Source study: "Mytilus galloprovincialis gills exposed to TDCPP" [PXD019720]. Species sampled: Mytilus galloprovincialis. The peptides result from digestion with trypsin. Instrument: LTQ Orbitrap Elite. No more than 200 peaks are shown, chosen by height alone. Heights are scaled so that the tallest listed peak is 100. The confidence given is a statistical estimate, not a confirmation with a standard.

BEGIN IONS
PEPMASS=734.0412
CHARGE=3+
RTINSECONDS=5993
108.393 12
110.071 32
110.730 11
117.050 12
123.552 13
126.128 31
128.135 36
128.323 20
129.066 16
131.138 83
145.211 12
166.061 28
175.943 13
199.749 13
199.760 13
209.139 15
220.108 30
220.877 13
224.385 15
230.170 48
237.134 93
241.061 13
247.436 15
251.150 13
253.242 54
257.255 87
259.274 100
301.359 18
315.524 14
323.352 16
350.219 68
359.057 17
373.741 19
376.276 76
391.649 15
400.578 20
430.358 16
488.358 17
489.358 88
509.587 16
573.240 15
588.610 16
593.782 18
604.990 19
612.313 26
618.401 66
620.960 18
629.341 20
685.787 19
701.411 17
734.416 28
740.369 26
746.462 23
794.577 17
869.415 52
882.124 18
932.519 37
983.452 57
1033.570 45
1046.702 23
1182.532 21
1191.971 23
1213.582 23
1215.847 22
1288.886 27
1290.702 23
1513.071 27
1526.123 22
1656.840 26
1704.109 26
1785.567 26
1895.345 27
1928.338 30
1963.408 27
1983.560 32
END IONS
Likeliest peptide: VHIFDQENPSTGEQELK[TMT6plex]
Confidence: very strong, 99%
Elemental formula: C93[13C]4H151N24[15N]O33
Monoisotopic mass: 2199.1011 Da
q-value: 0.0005
Source protein: SCO-spondin (MGAL_10B040589, A0A8B6DPQ0)
Species: Mytilus galloprovincialis
Neutral mass: 2199.102 Da
Residues the ladder does not order: V1-H2, F4-D5, P9-S10, G12-E13
Fragment ions:
- y1 +K[TMT6plex], 376.276
- y2 +L, 489.358
- y3 +E, 618.401
- y4 +Q, 746.462
- y6 +GE, 932.519
- y7 +T, 1033.570
- b2 +VH, 237.134
- b3 +I, 350.219
- b5 +FD, 612.313
- b6 +Q, 740.369
- b7 +E, 869.415
- b8 +N, 983.452
- a2, 209.139
- H immonium, 110.071
- intact tag, 230.170
- reporter, 126.128
- reporter, 128.135
- reporter, 131.138